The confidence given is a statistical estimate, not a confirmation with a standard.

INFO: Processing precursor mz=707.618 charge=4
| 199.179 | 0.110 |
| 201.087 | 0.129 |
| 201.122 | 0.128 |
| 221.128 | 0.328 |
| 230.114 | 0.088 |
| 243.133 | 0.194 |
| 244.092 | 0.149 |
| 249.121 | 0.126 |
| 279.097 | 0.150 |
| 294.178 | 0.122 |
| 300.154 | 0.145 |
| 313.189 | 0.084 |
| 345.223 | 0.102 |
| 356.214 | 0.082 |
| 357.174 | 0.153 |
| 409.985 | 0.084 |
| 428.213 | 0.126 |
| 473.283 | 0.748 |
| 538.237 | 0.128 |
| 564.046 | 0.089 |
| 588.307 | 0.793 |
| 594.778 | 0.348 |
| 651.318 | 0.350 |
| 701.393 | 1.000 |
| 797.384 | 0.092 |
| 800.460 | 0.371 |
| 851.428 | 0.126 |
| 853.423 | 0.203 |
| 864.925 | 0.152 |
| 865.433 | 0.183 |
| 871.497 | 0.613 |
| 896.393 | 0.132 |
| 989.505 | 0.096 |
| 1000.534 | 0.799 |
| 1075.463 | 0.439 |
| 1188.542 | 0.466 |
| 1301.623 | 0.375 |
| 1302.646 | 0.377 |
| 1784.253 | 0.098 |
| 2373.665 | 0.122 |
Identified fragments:
y3	345.223
y4	473.283
y5	588.307
y6	701.393
y7	800.460
y8	871.497
y9	1000.534
b2	279.097
b9	1075.463
b9++	538.237
b10	1188.542
b10++	594.778
b11	1301.623
b11++	651.318
b15++	864.925
internal EA	201.087
internal LE	243.133
internal EN	244.092
internal AVE	300.154
internal LLE	356.214
internal LEN	357.174
internal LENA	428.213
b15++ isotope	865.433
Leading candidate: YDLDRPDEALLLENAVEAVLDQGLR
Probability correct: 0.99
PTMs: none
Chemical formula: C123H199N33O43
Monoisotopic mass: 2826.4400 Da
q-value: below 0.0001
Organism: Phaeodactylum tricornutum
Neutral mass: 2826.443 Da

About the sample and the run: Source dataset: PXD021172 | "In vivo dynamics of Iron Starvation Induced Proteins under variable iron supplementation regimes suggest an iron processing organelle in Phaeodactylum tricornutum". Source species: Phaeodactylum tricornutum. Recorded for this sample: material: cells. Digestion: trypsin. The data come from Q Exactive Plus.